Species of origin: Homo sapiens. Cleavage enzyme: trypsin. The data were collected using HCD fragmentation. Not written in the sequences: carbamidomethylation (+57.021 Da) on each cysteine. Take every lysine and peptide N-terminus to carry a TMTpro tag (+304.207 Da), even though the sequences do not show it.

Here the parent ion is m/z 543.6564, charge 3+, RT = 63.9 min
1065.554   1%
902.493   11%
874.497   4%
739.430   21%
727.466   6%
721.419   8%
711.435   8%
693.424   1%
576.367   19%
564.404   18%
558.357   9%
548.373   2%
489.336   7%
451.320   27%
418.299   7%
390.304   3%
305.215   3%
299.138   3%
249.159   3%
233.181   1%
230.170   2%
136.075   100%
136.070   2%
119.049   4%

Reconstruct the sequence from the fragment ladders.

The precursor is at m/z 543.6564, its charge is 3+, and its neutral mass is 1627.947 Da.

From a start of water plus a proton (19.018), the y ions read from the C-terminal end:
y1 451.320: +432.302 = K(+304.21)
y2 564.404: +113.084 = L/I
y3 727.466: +163.062 = Y
Beyond the last y ion, up to the whole peptide (MH+): 901.49 = an unresolved gap

b ladder (N-terminus first), start = proton (1.007):
b1 418.299: +417.292 = L/I with the terminal +304.21
b2 489.336: +71.037 = A
b3 576.367: +87.031 = S
b4 739.430: +163.063 = Y
b5 902.493: +163.063 = Y
b6 1065.554: +163.061 = Y
Remaining mass between the last b ion and MH+ - H2O: 545.39 = perhaps K(+304.21) + L/I (order unknown)

The peptide IASYYYLK is the match, with a theoretical mass of 1627.947 Da. These steps cannot tell L from I.

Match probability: 99%
Interpreted peaks: 451.320 is y1; 564.404 is y2; 727.466 is y3; 418.299 is b1; 489.336 is b2; 576.367 is b3; 739.430 is b4; 902.493 is b5; 1065.554 is b6; 558.357 is b3-H2O; 721.419 is b4-H2O; 390.304 is a1; 548.373 is a3; 711.435 is a4; 874.497 is a5; 136.075 is imm(Y); 305.215 is intact tag